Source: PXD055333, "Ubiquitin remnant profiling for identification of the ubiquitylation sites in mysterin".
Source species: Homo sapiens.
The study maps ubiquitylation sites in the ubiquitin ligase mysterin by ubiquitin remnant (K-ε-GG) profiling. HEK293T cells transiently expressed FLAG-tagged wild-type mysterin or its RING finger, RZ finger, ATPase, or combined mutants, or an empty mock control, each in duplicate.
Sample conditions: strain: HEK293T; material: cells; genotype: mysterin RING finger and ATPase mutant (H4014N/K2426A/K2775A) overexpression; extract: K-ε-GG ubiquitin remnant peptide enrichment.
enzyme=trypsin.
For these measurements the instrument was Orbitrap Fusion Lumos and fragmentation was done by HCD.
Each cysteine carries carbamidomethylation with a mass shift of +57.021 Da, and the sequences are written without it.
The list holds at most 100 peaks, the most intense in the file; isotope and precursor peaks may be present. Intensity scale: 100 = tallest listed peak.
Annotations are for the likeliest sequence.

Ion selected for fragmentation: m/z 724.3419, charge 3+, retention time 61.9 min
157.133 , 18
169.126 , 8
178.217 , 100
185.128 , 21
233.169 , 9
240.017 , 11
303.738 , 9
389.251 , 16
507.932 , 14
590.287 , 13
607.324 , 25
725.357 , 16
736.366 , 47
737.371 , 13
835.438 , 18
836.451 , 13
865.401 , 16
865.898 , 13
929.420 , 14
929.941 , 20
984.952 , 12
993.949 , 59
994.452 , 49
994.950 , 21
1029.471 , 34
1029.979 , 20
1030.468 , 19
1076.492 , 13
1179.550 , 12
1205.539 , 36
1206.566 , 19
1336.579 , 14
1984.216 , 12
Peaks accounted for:
y2 +K(gg)K: 389.251
y4 +SM: 607.324
y5 +E: 736.366
y6 +V: 835.438
y13^2+: 865.401
y14^2+ +Q: 929.420
y15^2+ +E: 993.949
y16^2+ +A: 1029.471
b2 +LA: 185.128
b9: 1076.492
b10 +E: 1205.539
b11 +M: 1336.579
y4-NH3: 590.287
y15-H2O^2+: 984.952
a2: 157.133
y5 isotope: 737.371
y13^2+ isotope: 865.898
y15^2+ isotope: 994.452
y15^2+ 2nd isotope: 994.950
y16^2+ isotope: 1029.979
Call: LAEQAERYDEMVESMK(gg)K
ID confidence: good, 95%
Mods: a diglycine remnant of ubiquitin on K16 | Molecular formula: C90H147N25O33S2 | Share of listed intensity explained: 64% | Bond coverage: 10 of 16 | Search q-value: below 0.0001 | Protein: 14-3-3 protein epsilon (YWHAE, P62258) | Location: 13-29 | Organism: Homo sapiens | Neutral mass: 2170.004 Da